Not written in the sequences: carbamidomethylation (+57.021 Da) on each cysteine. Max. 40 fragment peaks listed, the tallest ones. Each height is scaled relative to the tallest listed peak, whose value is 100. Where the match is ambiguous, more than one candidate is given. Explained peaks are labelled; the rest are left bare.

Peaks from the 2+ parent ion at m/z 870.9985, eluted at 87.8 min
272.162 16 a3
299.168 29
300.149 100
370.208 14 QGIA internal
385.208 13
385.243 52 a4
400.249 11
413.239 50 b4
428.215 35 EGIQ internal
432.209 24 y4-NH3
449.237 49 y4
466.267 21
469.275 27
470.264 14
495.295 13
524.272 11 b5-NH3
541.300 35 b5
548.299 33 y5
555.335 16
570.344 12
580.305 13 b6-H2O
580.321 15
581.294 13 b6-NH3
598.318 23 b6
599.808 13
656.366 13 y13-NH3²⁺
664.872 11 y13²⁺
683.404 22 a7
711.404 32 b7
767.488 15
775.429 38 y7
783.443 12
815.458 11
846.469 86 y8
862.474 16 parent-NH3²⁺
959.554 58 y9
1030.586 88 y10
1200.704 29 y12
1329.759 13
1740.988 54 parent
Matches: {"LEGIQGIALANIVSNTK": "very high"}
Modifications: none; Elemental formula: C76H133N21O25; Calculated mass: 1739.9781 Da; Error: +2.5 ppm; Intensity explained: 71%; Bond coverage: 9 of 16; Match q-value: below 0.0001; Protein match: Vacuolar protein sorting/targeting protein 10 (vps10, O42930); Position in protein: 1010-1026; Precursor neutral mass: 1739.982 Da; Residues the ladder does not order: L1-I4, N11-I12, S14-K17

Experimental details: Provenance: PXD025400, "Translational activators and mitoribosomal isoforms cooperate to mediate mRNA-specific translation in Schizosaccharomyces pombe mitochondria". Source organism: Schizosaccharomyces pombe 927. The study identifies translational activators (Cbp7, Cbp8) and partners controlling Cytb and Cox1 synthesis in fission yeast mitochondria. cMyc-tagged Cbp7, Mrh5 and Ppr4 were immunoprecipitated from mitochondrial extracts, with an untagged wild type as control, and co-purifying proteins were identified by LC-MS/MS. Anti-cMyc immunoprecipitation from mitochondria (Mg2+), short SDS-PAGE migration, Coomassie staining, in-gel trypsin digestion; nanoElute C18 Aurora column 100 min gradient, timsTOF Pro PASEF DDA, m/z 100-1700. Experimental condition: material: mitochondria; extract: anti-cMyc immunoprecipitate. Digestion protease: trypsin. Source instrument: timsTOF Pro.